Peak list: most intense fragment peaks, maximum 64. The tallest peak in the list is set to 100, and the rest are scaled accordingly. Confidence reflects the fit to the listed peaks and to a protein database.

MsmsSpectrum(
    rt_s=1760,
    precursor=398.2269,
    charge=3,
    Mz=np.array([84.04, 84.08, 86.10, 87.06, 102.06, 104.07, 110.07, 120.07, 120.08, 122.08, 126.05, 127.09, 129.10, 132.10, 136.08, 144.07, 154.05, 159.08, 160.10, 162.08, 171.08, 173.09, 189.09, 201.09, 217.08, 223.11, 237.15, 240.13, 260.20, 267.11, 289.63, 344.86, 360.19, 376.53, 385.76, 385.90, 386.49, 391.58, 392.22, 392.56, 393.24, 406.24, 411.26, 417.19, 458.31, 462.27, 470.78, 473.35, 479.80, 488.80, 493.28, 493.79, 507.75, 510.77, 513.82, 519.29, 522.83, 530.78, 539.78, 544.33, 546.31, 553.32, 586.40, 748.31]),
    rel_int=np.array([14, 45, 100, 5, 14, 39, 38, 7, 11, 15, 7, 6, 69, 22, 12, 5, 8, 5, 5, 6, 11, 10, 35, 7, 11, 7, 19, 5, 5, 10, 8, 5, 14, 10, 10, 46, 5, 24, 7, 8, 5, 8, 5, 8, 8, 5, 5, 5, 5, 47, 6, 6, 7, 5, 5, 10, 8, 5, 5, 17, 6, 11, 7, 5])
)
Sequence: SEFRPKIKST [90%]
Cleavages seen: 4 of 9; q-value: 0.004; Protein match: High mobility group protein B3 (HMGB3, O15347)
Peak assignments: y1 120.07, y8^2 488.80, y9^2 553.32, b2 217.08, b8^2 493.79, y1-H2O 102.06, y8-H2O^2 479.80, a2 189.09, p-NH3^3 392.56, immonium E-H2O 84.04, immonium K-NH3 84.08, immonium L/I 86.10, immonium F 120.08

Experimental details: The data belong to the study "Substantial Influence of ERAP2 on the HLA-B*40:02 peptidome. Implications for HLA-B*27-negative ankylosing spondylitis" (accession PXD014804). organism=Homo sapiens. Protease treatment was omitted before the peptides were measured. Setup: Q Exactive, HCD.